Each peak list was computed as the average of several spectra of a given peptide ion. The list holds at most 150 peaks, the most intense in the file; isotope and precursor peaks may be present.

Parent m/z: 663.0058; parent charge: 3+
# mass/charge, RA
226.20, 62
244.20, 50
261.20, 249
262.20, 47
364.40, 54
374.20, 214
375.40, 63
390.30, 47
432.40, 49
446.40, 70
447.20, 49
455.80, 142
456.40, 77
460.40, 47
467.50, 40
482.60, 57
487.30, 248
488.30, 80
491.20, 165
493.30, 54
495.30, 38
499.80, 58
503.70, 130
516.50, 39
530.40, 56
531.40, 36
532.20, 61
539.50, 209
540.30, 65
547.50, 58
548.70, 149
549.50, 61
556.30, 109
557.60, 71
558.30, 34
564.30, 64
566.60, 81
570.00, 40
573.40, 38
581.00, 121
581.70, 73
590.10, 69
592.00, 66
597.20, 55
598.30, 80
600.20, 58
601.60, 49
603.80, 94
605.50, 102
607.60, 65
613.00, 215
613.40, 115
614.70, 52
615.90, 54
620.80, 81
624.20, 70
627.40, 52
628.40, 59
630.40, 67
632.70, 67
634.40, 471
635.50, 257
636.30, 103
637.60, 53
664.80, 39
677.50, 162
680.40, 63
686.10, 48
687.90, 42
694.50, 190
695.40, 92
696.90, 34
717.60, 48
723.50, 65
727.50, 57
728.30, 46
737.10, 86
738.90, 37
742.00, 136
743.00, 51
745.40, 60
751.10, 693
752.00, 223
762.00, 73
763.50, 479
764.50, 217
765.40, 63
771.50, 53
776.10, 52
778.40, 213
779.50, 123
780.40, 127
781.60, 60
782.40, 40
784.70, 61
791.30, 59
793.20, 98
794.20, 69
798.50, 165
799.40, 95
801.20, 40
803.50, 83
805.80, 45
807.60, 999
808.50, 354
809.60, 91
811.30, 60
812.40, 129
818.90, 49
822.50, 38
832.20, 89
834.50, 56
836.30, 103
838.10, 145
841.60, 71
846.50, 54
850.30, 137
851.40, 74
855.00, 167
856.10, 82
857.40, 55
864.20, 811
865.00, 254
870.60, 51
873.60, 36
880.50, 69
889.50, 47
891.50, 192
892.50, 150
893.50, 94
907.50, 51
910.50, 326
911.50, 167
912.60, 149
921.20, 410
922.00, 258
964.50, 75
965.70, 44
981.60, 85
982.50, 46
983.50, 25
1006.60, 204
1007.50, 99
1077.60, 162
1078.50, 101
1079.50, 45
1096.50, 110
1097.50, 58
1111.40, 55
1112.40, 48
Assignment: IIHPMGEIDAM(ox)EFLINK
Probability correct: 99%
Mods: oxidation on M11
Calculated mass: 1985.9955 Da
Backbone bonds with an ion: 11 of 16
Protein: Transcription termination factor Rho (rho, P0AG30)
Position in protein: 386-402
Taxon: Escherichia coli
Fragment matches:
261.20,y2 +NK
374.20,y3 +I
487.30,y4 +L
634.40,y5 +F
763.50,y6 +E
910.50,y7 +M(ox)
455.80,y7^2+
981.60,y8 +A
491.20,y8^2+
1096.50,y9 +D
548.70,y9^2+
605.50,y10^2+ +I
812.40,y14^2+
778.40,b7
891.50,b8 +I
1006.60,b9 +D
503.70,b9^2+
1077.60,b10 +A
539.50,b10^2+
613.00,b11^2+ +M(ox)
677.50,b12^2+ +E
751.10,b13^2+ +F
807.60,b14^2+ +L
864.20,b15^2+ +I
921.20,b16^2+ +N
745.40,y6-H2O
603.80,b11-H2O^2+
742.00,b13-H2O^2+
798.50,b14-H2O^2+
855.00,b15-H2O^2+
375.40,y3 iso1
488.30,y4 iso1
635.50,y5 iso1
764.50,y6 iso1
779.50,b7 iso1
911.50,y7 iso1
982.50,y8 iso1
1007.50,b9 iso1
1078.50,b10 iso1
1097.50,y9 iso1

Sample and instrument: Source organism: Escherichia coli. Precursor fragmentation: CID. Fragment tolerance: 0.5 m/z.